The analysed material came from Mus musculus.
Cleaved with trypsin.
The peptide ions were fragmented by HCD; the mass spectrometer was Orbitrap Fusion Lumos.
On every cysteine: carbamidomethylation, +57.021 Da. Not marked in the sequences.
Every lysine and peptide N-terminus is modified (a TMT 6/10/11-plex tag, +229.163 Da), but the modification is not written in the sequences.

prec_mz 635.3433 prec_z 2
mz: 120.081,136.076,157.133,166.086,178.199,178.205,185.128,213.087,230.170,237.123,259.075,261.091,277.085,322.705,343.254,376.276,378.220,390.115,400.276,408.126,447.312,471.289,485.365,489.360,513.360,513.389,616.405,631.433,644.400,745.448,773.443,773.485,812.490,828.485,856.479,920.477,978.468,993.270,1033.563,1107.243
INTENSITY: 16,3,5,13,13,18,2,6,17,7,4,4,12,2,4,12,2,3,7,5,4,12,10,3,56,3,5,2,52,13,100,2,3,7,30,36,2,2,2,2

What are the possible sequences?
1. LGLMEM[Oxidation]IAF [high, 99%]

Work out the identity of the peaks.
imm(F) at 120.081, int IA-CO at 157.133, y1 at 166.086, int IA at 185.128, whole tag at 230.170, y2 at 237.123, int EM[Oxidation]-H2O at 259.075, int ME at 261.091, int EM[Oxidation] at 277.085, b1 at 343.254, int MEM[Oxidation]-H2O at 390.115, b2 at 400.276, int MEM[Oxidation] at 408.126, a3 at 485.365, b3 at 513.360, a4 at 616.405, b4 at 644.400, a5 at 745.448, b5 at 773.443, b6-CH4SO at 856.479, b6 at 920.477, b7 at 1033.563

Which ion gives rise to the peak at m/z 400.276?
m/z 400.276 is identified as b2, representing the first 2 residues (LG), charge 1+.

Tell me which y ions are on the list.
y1 and y2.

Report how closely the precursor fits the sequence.
Error in ppm: +0.7 (calculated m/z 635.3429).